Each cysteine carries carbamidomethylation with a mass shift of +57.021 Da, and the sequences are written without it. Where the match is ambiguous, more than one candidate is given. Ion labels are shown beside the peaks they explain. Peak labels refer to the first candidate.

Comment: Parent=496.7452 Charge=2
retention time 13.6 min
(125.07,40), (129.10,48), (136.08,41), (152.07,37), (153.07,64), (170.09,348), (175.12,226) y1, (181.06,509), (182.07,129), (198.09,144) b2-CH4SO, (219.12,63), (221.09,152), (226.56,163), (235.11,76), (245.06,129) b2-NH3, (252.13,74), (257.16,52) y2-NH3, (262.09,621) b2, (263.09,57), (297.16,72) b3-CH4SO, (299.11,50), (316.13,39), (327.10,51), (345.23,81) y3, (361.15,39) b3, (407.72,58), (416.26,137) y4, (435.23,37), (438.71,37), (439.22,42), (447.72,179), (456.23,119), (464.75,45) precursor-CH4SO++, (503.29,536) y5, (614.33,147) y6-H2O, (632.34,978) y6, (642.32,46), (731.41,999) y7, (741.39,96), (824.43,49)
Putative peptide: NM(+15.99)VESAAVR 99%
Modified residues: oxidation on M2
Elemental formula: C39H69N13O15S
Error: +0.2 ppm
Bonds covered: 6 of 8
Neutral mass: 991.476 Da
Order not fixed by the main ion series: N1-M2, A7-V8

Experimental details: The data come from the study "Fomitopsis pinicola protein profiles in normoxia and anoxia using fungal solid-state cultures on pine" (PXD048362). Origin (species): Fomitopsis pinicola. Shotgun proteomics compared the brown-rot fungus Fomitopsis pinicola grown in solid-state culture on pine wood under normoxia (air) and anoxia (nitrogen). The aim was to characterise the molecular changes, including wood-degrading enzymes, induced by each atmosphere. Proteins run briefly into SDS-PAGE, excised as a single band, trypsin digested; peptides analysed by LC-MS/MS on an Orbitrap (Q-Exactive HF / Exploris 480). Protease: trypsin. The spectra were recorded on Orbitrap Exploris 480.